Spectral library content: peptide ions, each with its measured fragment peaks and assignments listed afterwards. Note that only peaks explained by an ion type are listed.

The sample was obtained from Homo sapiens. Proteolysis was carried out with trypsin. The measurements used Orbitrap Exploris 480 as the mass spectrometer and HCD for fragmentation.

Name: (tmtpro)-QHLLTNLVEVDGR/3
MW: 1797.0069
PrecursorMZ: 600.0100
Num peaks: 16
110.07 100 imm(H)
158.09 20 y1-NH3
175.12 71 y1
232.14 62 y2
285.67 75 b2^2+
305.21 30 whole tag
342.21 34 b3^2+
433.27 78 b1
440.27 15 b5-H2O^2+
542.34 15 a2
570.33 67 b2
575.28 18 y5
674.35 27 y6
787.43 13 y7
1002.52 24 y9
1115.61 16 y10
Certainty: confident